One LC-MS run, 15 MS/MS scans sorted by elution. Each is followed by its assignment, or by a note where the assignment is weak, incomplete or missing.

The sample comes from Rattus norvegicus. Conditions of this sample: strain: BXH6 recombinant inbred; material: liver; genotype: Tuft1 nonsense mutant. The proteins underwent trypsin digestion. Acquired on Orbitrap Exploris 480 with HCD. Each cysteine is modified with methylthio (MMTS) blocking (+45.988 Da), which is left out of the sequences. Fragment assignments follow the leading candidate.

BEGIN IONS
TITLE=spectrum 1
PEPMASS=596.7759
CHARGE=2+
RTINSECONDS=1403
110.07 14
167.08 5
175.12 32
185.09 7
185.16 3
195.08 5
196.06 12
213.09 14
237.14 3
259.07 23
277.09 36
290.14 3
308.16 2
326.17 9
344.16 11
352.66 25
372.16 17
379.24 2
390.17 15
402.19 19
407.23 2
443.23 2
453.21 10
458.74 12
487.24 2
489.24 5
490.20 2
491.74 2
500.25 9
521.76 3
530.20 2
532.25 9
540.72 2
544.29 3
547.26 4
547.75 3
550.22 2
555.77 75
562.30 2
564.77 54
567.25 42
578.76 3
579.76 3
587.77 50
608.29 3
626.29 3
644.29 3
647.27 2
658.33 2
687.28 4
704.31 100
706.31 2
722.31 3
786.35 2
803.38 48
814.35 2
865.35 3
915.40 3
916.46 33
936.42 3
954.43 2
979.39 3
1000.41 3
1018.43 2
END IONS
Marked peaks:
ion	m/z
y1 +R	175.12
y2 +D	290.14
y3 +Y	453.21
y4 +N	567.25
y5 +H	704.31
y5^2	352.66
y6 +V	803.38
y6^2	402.19
y7 +I	916.46
y7^2	458.74
y8^2 +M(+15.99)	532.25
b2 +EM(+15.99)	277.09
b3 +I	390.17
b4 +V	489.24
b5 +H	626.29
b8 +NYD	1018.43
y4-NH3	550.22
y5-NH3	687.28
y6-NH3	786.35
y8-CH4SO^2	500.25
b2-CH4SO	213.09
b2-H2O	259.07
b3-CH4SO	326.17
b3-H2O	372.16
b5-CH4SO	562.30
b5-H2O	608.29
b8-CH4SO	954.43
b8-H2O	1000.41
prec-CH4SO^2	564.77
prec-H2O^2	587.77
VH internal	237.14
HNYD internal	530.20
H immonium	110.07
Shortlist: {"EM(+15.99)IVHNYDR": "very high"}
Mass error: +2.5 ppm
Measured neutral mass: 1191.537 Da
Residues whose order the peaks leave open: none

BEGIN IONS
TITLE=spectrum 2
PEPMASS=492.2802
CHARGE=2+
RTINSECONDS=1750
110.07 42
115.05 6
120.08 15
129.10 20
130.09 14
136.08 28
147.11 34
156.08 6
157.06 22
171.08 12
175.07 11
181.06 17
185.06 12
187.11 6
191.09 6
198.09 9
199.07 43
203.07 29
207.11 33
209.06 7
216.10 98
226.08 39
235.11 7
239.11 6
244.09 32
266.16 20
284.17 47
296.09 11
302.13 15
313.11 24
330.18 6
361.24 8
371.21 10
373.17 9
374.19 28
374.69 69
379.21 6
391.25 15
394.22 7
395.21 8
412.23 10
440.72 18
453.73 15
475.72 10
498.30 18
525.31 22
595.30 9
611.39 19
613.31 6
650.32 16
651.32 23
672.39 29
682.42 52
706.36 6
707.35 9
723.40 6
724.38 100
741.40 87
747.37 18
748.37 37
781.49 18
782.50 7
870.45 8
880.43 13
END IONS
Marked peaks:
ion	m/z
y1 +K	147.11
y3 +TL	361.24
y4 +H	498.30
y5 +I	611.39
y6 +A	682.42
y7 +V	781.49
y7^2	391.25
b2 +SD	203.07
b3 +V	302.13
b4 +A	373.17
y1-H2O	129.10
y1-NH3	130.09
b2-H2O	185.06
a2	175.07
H immonium	110.07
Shortlist: {"SDVAIHTLK": "very high"}
Mass error: +1.1 ppm
Measured neutral mass: 982.546 Da
Residues whose order the peaks leave open: S1-D2, T7-L8

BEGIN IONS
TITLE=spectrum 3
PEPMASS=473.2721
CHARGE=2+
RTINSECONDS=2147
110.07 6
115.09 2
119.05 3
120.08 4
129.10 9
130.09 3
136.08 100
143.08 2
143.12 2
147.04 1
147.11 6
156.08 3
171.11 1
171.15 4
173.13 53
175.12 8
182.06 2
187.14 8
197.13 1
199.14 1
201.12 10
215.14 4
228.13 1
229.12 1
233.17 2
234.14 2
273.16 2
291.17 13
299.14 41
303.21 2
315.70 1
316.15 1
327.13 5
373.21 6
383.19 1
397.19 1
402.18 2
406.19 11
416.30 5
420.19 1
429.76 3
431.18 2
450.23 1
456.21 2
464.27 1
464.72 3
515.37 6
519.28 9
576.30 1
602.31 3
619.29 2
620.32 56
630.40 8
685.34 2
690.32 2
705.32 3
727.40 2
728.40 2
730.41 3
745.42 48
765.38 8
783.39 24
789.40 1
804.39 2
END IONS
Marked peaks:
ion	m/z
y1 +R	175.12
y2 +K	303.21
y3 +I	416.30
y4 +V	515.37
y5 +D	630.40
y5^2	315.70
y6 +D	745.42
y6^2	373.21
y7^2 +I	429.76
b2 +SI	201.12
b3 +D	316.15
b4 +D	431.18
y6-H2O	727.40
y6-NH3	728.40
a2	173.13
prec-H2O^2	464.27
Shortlist: {"SIDDVIKR": "very high"}
Mass error: +0.6 ppm
Measured neutral mass: 944.530 Da
Residues whose order the peaks leave open: none

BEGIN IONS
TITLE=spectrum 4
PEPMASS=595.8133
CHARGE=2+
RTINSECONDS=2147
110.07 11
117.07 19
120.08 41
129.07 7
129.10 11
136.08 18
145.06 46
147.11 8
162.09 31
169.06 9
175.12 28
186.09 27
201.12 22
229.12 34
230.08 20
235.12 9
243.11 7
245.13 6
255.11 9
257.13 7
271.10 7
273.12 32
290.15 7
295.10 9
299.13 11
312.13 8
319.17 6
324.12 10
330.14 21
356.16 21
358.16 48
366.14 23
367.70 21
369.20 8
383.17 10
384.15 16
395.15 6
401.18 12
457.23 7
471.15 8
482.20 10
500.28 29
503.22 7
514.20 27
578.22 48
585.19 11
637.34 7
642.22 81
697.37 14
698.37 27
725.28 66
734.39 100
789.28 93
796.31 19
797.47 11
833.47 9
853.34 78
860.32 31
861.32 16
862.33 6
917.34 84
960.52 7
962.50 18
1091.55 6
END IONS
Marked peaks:
ion	m/z
y1 +R	175.12
y2 +D	290.15
y4 +PL	500.28
y5 +H	637.34
y5^2	319.17
y6 +P	734.39
y6^2	367.70
y7 +V	833.47
y8 +E	962.50
y9 +E	1091.55
b2 +VE	229.12
b3 +E	358.16
b4 +V	457.23
y2-NH3	273.12
a2	201.12
H immonium	110.07
Shortlist: {"VEEVPHPLDR": "very high"}
Mass error: +2.4 ppm
Measured neutral mass: 1189.612 Da
Residues whose order the peaks leave open: P7-L8

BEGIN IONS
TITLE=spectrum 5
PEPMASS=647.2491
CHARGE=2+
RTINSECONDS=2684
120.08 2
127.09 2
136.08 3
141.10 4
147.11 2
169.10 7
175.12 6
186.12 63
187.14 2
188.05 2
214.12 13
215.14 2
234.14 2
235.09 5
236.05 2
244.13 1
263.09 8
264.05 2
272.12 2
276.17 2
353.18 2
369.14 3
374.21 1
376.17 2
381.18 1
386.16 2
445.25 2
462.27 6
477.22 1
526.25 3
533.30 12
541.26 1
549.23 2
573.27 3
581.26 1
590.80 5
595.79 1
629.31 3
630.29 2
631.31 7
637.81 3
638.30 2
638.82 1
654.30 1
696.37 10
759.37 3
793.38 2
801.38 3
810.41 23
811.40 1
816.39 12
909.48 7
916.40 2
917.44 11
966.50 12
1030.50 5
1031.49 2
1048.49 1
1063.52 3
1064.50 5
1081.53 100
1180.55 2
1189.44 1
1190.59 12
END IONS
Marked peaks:
ion	m/z
y1 +K	147.11
y2 +S	234.14
y4 +YE	526.25
y5 +Q	654.30
y6 +F	801.38
y7 +D	916.40
b2 +NC	264.05
a2	236.05
F immonium	120.08
Y immonium	136.08
Shortlist: {"NCNDFQYESK": "high"}
Mass error: +2.7 ppm
Measured neutral mass: 1292.484 Da
Residues whose order the peaks leave open: N1-C2, Y7-E8
Likely co-fragmented peptide: LCLTGQGEAAQR (2+, m/z 646.81): y1 175.12, b2 263.09, y3 374.21, b3 376.17, y4 445.25, b4 477.22, y6 631.31, y7 759.37, y8 816.39, y9 917.44

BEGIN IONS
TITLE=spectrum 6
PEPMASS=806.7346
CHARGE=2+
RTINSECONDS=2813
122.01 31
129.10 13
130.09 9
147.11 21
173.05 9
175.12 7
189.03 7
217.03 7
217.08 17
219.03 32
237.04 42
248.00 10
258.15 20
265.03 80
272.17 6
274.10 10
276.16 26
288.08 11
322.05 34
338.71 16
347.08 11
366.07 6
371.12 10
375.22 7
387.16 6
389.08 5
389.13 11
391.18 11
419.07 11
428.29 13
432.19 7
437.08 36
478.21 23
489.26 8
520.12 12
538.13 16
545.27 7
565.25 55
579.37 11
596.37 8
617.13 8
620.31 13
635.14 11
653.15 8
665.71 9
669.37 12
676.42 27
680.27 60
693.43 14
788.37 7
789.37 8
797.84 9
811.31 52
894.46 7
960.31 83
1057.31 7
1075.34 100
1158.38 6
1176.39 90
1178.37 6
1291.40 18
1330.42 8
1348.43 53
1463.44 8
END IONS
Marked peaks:
ion	m/z
y1 +K	147.11
y2 +E	276.16
y3 +D	391.18
y4 +S	478.21
y5 +S	565.25
y6 +D	680.27
y7 +M	811.31
y8 +C	960.31
y9 +D	1075.34
y10 +T	1176.39
y11 +D	1291.40
y12 +G	1348.43
b2 +CD	265.03
b3 +G	322.05
b4 +D	437.08
b5 +T	538.13
b6 +D	653.15
y1-H2O	129.10
y1-NH3	130.09
y2-H2O	258.15
y10-H2O	1158.38
y12-H2O	1330.42
y12-H2O^2	665.71
b4-H2O	419.07
b5-H2O	520.12
b6-H2O	635.14
a1	122.01
a2	237.04
DG internal	173.05
DT internal	217.08
GDT internal	274.10
DGD internal	288.08
DGDT internal	389.13
Shortlist: {"CDGDTDCMDSSDEK": "very high"}
Mass error: +2.7 ppm
Measured neutral mass: 1611.455 Da
Residues whose order the peaks leave open: C1-D2

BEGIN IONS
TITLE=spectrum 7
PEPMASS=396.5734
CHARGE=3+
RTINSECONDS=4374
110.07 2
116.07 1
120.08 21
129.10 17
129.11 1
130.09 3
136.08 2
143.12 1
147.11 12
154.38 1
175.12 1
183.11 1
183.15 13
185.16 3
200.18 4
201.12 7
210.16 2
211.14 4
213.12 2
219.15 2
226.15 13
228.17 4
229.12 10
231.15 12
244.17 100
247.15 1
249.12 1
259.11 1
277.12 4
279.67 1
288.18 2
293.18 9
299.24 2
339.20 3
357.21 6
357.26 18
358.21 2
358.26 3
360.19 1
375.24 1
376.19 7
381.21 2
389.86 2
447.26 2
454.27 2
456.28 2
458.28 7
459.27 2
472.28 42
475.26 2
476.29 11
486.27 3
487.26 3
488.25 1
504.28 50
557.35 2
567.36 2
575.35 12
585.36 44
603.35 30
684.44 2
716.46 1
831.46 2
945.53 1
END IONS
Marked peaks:
ion	m/z
y1 +K	147.11
y2 +P	244.17
y4 +DL	472.28
y5 +L	585.36
y5^2	293.18
y6 +V	684.44
b2 +KV	228.17
b3 +E	357.21
b4 +F	504.28
b5 +V	603.35
b7 +LD	831.46
y1-H2O	129.10
y1-NH3	130.09
y2-H2O	226.15
y4-H2O	454.27
b2-H2O	210.16
b2-NH3	211.14
b3-H2O	339.20
b4-H2O	486.27
a2	200.18
a4	476.29
a5	575.35
VE-CO internal	201.12
VE internal	229.12
EF-CO internal	249.12
EF internal	277.12
VEF internal	376.19
VEFV internal	475.26
F immonium	120.08
Shortlist: {"KVEFVLDLPK": "very high"}
Mass error: +1.9 ppm
Measured neutral mass: 1186.698 Da
Residues whose order the peaks leave open: K1-V2

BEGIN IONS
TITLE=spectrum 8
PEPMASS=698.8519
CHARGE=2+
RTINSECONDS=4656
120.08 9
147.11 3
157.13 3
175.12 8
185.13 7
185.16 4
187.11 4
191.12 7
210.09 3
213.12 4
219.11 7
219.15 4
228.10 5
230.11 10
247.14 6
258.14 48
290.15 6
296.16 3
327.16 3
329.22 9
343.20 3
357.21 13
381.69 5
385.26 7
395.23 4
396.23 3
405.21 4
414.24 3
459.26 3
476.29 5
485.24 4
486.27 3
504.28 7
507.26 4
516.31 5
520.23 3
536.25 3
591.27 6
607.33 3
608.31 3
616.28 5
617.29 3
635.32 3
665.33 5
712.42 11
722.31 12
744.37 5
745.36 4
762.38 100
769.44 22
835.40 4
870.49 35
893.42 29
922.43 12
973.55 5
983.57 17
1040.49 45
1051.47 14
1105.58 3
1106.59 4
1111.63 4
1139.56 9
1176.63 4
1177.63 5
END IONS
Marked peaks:
ion	m/z
y1 +K	147.11
y4 +TQM	507.26
y6 +GT	665.33
y7 +P	762.38
y7^2	381.69
y8 +M	893.42
y9 +F	1040.49
y10 +V	1139.56
b3 +SGL	258.14
b4 +V	357.21
b5 +F	504.28
b6 +M	635.32
y7-H2O	744.37
y7-NH3	745.36
b5-H2O	486.27
a4	329.22
a5	476.29
a6	607.33
VF-CO internal	219.15
TQ internal	230.11
VF internal	247.14
PGTTQ internal	485.24
PGTTQM internal	616.28
F immonium	120.08
Shortlist: {"SGLVFMPGTTQMK": "very high"}
Mass error: +0.1 ppm
Measured neutral mass: 1395.689 Da
Residues whose order the peaks leave open: S1-L3, G8-T9, T10-M12

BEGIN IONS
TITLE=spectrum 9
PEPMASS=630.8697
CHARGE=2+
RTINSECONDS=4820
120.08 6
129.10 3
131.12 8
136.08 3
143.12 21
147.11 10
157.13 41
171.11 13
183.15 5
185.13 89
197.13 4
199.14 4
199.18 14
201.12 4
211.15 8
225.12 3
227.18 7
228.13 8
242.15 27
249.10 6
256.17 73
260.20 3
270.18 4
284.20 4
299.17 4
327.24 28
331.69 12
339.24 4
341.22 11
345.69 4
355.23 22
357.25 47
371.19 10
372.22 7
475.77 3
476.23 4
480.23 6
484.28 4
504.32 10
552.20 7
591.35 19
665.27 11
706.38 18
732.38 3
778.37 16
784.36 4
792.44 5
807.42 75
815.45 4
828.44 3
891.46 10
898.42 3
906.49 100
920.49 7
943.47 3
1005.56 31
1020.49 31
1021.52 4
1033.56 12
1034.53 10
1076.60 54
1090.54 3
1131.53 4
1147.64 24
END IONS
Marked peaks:
ion	m/z
y1 +K	147.11
y2 +L	260.20
y3 +P	357.25
y4 +F	504.32
y5 +S	591.35
y6 +D	706.38
y7 +T	807.42
y8 +V	906.49
y9 +V	1005.56
y10 +A	1076.60
y11 +A	1147.64
b2 +IA	185.13
b3 +A	256.17
b4 +V	355.23
y1-H2O	129.10
y3-H2O	339.24
a2	157.13
a4	327.24
AV-CO internal	143.12
AV internal	171.11
PL-CO internal	183.15
VV internal	199.14
VT internal	201.12
PL internal	211.15
AAV internal	242.15
AVV internal	270.18
AAVV internal	341.22
F immonium	120.08
Shortlist: {"IAAVVTDSFPLK": "high"}
Mass error: +9.8 ppm
Measured neutral mass: 1259.725 Da
Residues whose order the peaks leave open: none

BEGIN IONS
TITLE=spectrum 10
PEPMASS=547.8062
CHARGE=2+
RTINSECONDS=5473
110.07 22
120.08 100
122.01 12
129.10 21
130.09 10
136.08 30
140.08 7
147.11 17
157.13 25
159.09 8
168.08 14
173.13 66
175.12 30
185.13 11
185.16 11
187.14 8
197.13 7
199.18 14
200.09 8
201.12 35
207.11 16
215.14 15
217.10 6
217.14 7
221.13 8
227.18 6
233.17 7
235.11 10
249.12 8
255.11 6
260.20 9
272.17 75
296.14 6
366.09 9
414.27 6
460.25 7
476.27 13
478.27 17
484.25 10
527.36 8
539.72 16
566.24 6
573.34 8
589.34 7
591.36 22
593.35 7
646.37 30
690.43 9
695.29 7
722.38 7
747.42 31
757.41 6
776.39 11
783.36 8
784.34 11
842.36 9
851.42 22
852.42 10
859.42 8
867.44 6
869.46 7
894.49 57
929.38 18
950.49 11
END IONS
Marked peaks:
ion	m/z
y1 +R	175.12
y4 +GLM	476.27
y5 +I	589.34
y6 +G	646.37
y7 +T	747.42
y8 +F	894.49
b2 +SI	201.12
a2	173.13
F immonium	120.08
Shortlist: {"SIFTGIGLMR": "very high"}
Mass error: +2.2 ppm
Measured neutral mass: 1093.598 Da
Residues whose order the peaks leave open: S1-I2, G7-M9

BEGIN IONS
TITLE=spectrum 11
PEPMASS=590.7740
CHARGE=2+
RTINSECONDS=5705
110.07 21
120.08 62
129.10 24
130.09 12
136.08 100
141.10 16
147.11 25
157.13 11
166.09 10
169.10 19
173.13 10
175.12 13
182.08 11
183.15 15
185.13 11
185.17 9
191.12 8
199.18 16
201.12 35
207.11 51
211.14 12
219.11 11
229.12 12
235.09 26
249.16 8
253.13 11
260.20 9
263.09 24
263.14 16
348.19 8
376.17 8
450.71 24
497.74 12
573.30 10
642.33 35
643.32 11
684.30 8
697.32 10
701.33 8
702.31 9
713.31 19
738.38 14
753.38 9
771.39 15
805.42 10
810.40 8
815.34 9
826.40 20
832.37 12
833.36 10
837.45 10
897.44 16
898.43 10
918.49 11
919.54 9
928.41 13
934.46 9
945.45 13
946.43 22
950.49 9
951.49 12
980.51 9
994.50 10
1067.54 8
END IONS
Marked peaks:
ion	m/z
y1 +R	175.12
y5	713.31
y6 +L	826.40
y7 +A	897.44
y8 +P	994.50
y8^2	497.74
F immonium	120.08
Shortlist: {"ADPALCFLER": "high"}
Mass error: -6.9 ppm
Measured neutral mass: 1179.533 Da
Residues whose order the peaks leave open: A1-D2, C6-E9

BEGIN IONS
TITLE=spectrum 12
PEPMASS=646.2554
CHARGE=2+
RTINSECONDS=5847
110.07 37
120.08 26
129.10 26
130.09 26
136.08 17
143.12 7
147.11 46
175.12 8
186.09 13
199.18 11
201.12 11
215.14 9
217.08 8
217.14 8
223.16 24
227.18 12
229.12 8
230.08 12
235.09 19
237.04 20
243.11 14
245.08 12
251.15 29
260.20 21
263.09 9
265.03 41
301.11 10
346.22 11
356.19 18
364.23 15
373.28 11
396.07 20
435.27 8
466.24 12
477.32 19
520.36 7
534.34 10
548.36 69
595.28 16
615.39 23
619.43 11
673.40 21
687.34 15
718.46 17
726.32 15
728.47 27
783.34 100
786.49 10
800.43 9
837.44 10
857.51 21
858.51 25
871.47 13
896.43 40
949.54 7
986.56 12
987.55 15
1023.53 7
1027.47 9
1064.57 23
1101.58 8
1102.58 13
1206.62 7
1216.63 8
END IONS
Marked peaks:
ion	m/z
y1 +R	175.12
y4 +FSG	466.24
y5 +E	595.28
y6 +M	726.32
y7 +G	783.34
y8 +L	896.43
y9 +M	1027.47
b2 +DC	265.03
b3 +M	396.07
a2	237.04
F immonium	120.08
Shortlist: {"DCMLGMEFSGR": "very high"}
Mass error: +7.5 ppm
Measured neutral mass: 1290.496 Da
Residues whose order the peaks leave open: D1-C2, F8-G10
Likely co-fragmented peptide: HILLAVANDEELNQLLK (3+, m/z 645.03): y1 147.11, b2 251.15, y2 260.20, b3 364.23, y3 373.28, b4 477.32, b5 548.36, b7 718.46, y6 728.47, y7 857.51, y8 986.56, y9 1101.58

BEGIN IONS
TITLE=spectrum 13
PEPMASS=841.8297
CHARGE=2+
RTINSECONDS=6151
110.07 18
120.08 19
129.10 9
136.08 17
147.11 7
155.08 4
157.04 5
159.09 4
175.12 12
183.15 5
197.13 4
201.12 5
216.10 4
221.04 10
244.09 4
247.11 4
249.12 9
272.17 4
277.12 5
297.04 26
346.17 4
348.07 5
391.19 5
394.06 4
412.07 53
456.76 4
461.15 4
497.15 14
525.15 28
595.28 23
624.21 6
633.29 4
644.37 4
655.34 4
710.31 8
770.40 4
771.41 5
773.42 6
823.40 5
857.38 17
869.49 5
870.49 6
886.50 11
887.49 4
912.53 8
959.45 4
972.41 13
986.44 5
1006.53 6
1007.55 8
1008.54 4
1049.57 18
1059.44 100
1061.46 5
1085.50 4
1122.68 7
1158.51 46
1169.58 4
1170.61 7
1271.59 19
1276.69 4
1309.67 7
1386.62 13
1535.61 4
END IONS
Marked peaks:
ion	m/z
y1 +R	175.12
y3 +SE	391.19
y5 +GF	595.28
y6 +D	710.31
y7 +F	857.38
y8 +D	972.41
y9 +S	1059.44
y10 +V	1158.51
y11 +L	1271.59
y12 +D	1386.62
y13 +C	1535.61
b2 +M(+15.99)C	297.04
b3 +D	412.07
b4 +L	525.15
b3-CH4SO	348.07
b3-H2O	394.06
b4-CH4SO	461.15
a4	497.15
F immonium	120.08
Shortlist: {"M(+15.99)CDLVSDFDGFSER": "very high"}
Mass error: +1.6 ppm
Measured neutral mass: 1681.645 Da
Residues whose order the peaks leave open: G10-F11, S12-E13

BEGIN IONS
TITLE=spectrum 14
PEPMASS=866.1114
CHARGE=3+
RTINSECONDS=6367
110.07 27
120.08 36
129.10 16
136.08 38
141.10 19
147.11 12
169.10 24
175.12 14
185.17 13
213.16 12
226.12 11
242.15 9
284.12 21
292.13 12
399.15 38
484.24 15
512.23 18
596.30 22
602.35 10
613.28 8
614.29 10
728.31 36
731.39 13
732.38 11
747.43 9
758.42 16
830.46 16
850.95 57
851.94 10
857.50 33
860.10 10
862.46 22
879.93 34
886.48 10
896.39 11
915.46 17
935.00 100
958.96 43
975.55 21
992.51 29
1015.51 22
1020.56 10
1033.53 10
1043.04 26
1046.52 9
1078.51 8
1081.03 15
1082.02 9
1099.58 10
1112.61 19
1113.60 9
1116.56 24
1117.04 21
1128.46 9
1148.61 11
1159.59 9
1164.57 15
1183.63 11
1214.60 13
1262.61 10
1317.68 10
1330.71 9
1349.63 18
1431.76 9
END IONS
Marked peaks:
ion	m/z
y1 +K	147.11
y11	1262.61
y12 +S	1349.63
b7	758.42
b8 +V	857.50
b9 +Y	1020.56
b10 +Q	1148.61
y1-H2O	129.10
b12-NH3	1317.68
prec-H2O^3	860.10
H immonium	110.07
F immonium	120.08
Y immonium	136.08
Shortlist: {"HPELPLAVYQVSGEFAM(+15.99)LWHGAK": "high"}
Mass error: +6.9 ppm
Measured neutral mass: 2595.312 Da
Residues whose order the peaks leave open: H1-A7, G13-A22

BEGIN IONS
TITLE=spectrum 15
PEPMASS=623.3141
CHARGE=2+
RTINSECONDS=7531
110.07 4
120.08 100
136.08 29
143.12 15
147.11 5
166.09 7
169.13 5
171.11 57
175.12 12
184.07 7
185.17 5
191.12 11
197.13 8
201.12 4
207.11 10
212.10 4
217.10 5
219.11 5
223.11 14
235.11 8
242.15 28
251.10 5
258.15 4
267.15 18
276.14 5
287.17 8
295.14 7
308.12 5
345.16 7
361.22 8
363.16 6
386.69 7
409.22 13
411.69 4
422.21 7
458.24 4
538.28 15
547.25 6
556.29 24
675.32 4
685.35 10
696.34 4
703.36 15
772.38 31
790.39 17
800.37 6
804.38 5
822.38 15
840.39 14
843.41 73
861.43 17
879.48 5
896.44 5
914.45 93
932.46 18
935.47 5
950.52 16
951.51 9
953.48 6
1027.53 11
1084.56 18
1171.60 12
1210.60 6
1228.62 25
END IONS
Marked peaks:
ion	m/z
y1 +R	175.12
y7	804.38
y8 +Q	932.46
b5	556.29
b7 +MR	843.41
b5-H2O	538.28
Shortlist: {"AKNQNMRGNGR": "low"}
Measured neutral mass: 1244.614 Da